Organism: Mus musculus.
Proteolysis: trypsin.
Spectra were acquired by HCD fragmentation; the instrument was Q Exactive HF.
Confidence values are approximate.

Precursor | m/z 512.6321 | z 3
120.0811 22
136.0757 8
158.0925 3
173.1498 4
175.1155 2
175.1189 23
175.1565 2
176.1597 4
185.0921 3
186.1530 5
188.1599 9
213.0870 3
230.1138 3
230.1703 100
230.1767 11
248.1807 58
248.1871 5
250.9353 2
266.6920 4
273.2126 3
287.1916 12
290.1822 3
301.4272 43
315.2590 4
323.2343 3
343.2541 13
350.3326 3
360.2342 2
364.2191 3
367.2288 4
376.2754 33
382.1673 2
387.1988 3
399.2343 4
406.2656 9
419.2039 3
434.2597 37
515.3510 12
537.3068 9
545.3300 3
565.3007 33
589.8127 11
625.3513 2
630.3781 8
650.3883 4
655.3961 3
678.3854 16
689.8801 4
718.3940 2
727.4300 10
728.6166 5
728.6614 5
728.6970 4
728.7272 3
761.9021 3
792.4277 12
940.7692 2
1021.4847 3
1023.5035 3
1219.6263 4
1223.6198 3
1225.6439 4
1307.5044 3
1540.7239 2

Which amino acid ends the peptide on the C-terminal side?
K, lysine.

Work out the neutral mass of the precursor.
By the relation M = (m/z − 1.00728) × 3, M is 1534.874 Da.

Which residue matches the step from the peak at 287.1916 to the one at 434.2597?
The spacing of 147.0681 matches phenylalanine (F), whose residue mass is 147.0684.

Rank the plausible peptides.
1. (+229.16)-GFMLNPDRK(+229.16) [0.99]

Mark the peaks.
* 376.2754 = y1+
* 266.6920 = y2++
* 625.3513 = y8++
* 287.1916 = b1+
* 434.2597 = b2+
* 565.3007 = b3+
* 678.3854 = b4+
* 792.4277 = b5+
* 515.3510 = y2-NH3+
* 630.3781 = y3-NH3+
* 727.4300 = y4-NH3+
* 364.2191 = y4-NH3++
* 406.2656 = a2+
* 537.3068 = a3+
* 650.3883 = a4+
* 120.0811 = imm F
* 230.1703 = whole tag

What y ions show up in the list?
y1, y2 and y8.